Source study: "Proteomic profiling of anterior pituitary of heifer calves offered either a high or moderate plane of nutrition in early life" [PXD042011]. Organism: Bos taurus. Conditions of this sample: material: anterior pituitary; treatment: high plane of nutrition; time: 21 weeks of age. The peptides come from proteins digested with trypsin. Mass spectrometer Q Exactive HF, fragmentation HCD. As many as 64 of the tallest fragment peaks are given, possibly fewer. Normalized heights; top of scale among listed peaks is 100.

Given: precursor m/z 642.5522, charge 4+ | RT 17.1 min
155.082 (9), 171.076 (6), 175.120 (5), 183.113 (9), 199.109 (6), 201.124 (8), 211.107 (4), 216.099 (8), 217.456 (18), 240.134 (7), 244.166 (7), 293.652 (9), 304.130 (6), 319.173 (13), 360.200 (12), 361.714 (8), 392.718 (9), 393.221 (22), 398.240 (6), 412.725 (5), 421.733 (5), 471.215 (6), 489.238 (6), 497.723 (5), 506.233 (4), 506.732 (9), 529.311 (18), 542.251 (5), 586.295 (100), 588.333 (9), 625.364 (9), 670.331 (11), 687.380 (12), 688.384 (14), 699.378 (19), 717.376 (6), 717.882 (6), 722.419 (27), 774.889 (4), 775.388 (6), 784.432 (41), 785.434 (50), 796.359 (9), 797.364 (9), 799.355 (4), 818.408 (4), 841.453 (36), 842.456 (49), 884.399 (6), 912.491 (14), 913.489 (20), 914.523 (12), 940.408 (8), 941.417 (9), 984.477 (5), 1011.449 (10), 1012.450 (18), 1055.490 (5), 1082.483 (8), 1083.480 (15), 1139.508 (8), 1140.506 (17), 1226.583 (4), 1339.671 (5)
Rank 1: EVEKSDEDSDGDRPQASPGLGPGPK
Chance of being right: 90%
Competing matches: none
Modified residues: none | Elemental formula: C105H167N31O44 | Monoisotopic mass: 2566.1783 Da | Share of listed intensity explained: 12% | Cleavages seen: 7 of 24 | Measured neutral mass: 2566.180 Da | Stretches of unproven order: E1-D8, G11-S17, G19-G21, P22-G23, P24-K25
Annotated peaks:
| m/z | ion |
|---|---|
| 244.166 | y2 |
| 398.240 | y4 |
| 625.364 | y7 |
| 722.419 | y8 |
| 361.714 | y8 2+ |
| 717.376 | y15 2+ |
| 774.889 | y16 2+ |
| 818.408 | y17 2+ |
| 211.107 | b2-H2O |
| 799.355 | b7-H2O |
| 201.124 | a2 |
| 717.882 | y15 2+ M+1 |
| 775.388 | y16 2+ M+1 |